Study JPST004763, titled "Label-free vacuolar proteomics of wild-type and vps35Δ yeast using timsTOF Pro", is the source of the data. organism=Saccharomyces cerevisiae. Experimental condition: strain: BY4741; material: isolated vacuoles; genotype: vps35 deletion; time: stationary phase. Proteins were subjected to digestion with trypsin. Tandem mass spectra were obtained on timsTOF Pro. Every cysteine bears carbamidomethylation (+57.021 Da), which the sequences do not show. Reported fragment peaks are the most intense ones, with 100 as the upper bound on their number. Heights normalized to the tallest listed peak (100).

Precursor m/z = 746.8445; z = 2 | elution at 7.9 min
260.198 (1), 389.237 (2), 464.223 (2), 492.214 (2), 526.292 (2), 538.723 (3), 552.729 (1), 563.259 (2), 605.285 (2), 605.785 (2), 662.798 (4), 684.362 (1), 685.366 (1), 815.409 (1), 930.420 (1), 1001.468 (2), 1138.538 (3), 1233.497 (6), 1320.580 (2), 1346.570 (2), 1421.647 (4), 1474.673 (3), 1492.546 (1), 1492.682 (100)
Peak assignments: [(260.20, "y2 +IK"), (389.24, "y3 +E"), (526.29, "y4 +H"), (684.36, "y6 +GT"), (815.41, "y7 +M"), (930.42, "y8 +D"), (1001.47, "y9 +A"), (1138.54, "y10 +H"), (605.29, "y11^2 +A"), (662.80, "y12^2 +D"), (1421.65, "y13 +P"), (492.21, "b5"), (563.26, "b6 +A"), (552.73, "b11^2"), (1233.50, "b12 +E"), (1346.57, "b13 +I"), (464.22, "a5"), (1492.68, "p"), (605.79, "y11^2 13C")]
Best candidate: APDAHADMGTHEIK [99%]
Chemical formula: C62H97N19O22S; Theoretical neutral mass: 1491.6776 Da; Error: -2.1 ppm; Share of listed intensity explained: 93%; Bonds covered: 12 of 13; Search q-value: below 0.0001; Protein: Alpha-mannosidase (AMS1, P22855); Taxon: Saccharomyces cerevisiae; Neutral mass: 1491.674 Da